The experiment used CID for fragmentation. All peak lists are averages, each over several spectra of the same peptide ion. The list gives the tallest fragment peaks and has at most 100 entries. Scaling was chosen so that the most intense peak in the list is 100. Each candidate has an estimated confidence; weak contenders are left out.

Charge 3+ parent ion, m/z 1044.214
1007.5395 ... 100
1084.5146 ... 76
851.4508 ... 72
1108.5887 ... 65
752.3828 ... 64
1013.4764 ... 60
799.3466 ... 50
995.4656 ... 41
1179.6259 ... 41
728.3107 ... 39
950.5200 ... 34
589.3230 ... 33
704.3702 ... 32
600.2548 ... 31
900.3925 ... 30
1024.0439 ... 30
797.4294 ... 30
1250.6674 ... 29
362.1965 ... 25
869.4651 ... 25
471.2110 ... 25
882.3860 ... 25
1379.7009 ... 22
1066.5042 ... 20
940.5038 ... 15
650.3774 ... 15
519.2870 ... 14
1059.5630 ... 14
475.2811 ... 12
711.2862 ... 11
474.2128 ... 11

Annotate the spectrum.
y4 = 362.1965, y5 +I = 475.2811, y6 +N = 589.3230, y7 +Y = 752.3828, y8 +V = 851.4508, y9 +V = 950.5200, y10 +G = 1007.5395, y11 +T = 1108.5887, y12 +A = 1179.6259, y13 +A = 1250.6674, y14 +E = 1379.7009, y21++ = 1024.0439, y22++ +A = 1059.5630, b5 = 471.2110, b6 +E = 600.2548, b7 +Q = 728.3107, b8 +A = 799.3466, b9 +T = 900.3925, b10 +L = 1013.4764, b11 +A = 1084.5146, b7-NH3 = 711.2862, b9-H2O = 882.3860, b10-H2O = 995.4656, b11-H2O = 1066.5042

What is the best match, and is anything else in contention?
1. AQEAAEQATLAPLIGSSIEAATGVVYNITGGK - 99%

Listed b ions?
b5, b6, b7, b8, b9, b10 and b11.

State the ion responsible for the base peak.
The signal at m/z 1007.5395 is annotated y10: the last 10 residues (GVVYNITGGK), charge 1+.

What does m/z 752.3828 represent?
The m/z 752.3828 peak is y7, meaning the last 7 residues (YNITGGK), charge 1+.

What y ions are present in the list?
y4, y5, y6, y7, y8, y9, y10, y11, y12, y13, y14, y21 and y22.